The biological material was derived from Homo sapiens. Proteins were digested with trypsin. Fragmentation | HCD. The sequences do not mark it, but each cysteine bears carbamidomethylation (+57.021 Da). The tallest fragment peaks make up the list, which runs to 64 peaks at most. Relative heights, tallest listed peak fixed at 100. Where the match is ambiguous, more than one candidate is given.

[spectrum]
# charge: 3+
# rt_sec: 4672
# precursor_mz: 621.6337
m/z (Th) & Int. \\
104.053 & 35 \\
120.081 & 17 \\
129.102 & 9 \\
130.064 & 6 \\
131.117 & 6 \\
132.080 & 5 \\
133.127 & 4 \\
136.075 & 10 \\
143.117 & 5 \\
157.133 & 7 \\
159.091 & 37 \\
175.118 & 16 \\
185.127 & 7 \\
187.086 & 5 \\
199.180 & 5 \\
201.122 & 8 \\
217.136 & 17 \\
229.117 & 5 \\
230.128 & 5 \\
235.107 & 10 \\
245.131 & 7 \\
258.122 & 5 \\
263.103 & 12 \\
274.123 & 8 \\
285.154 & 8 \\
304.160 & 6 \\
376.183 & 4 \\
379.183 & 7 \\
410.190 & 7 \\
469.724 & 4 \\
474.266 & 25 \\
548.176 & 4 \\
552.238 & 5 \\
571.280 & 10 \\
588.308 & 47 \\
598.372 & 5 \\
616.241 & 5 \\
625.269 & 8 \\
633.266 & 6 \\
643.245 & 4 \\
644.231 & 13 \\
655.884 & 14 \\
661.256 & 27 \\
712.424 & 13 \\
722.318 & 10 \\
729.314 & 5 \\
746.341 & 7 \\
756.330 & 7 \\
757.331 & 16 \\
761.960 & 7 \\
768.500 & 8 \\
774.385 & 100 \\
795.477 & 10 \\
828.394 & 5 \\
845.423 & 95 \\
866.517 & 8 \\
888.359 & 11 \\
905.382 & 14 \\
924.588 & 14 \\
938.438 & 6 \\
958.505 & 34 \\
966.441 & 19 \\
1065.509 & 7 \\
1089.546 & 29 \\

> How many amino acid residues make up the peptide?
Residue count: 16.

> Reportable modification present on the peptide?
No modification to report.

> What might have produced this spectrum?
* LCTDNGIMIAWNGIER (very strong)

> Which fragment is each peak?
y1 +R (175.118) | y2 +E (304.160) | y4 +GI (474.266) | y5 +N (588.308) | y6 +W (774.385) | y7 +A (845.423) | y8 +I (958.505) | y9 +M (1089.546) | b2 +LC (274.123) | b6 (661.256) | b8 +IM (905.382) | y5-NH3 (571.280) | y6-NH3²⁺ (379.183) | y7-NH3 (828.394) | b6-H2O (643.245) | b6-NH3 (644.231) | b7-H2O (756.330) | b8-NH3 (888.359) | a6 (633.266) | IA-CO internal (157.133) | IA internal (185.127) | IM-CO internal (217.136) | AW-CO internal (230.128) | IM internal (245.131) | AW internal (258.122) | NGI internal (285.154) | M immonium (104.053) | W immonium (159.091)

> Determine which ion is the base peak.
What appears at m/z 774.385 is y6, namely the last 6 residues (WNGIER), charge 1+.

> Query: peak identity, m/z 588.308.
m/z 588.308 is labelled y5, which refers to the last 5 residues (NGIER), charge 1+.

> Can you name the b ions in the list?
b2, b6 and b8.

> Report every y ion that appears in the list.
y1, y2, y4, y5, y6, y7, y8 and y9.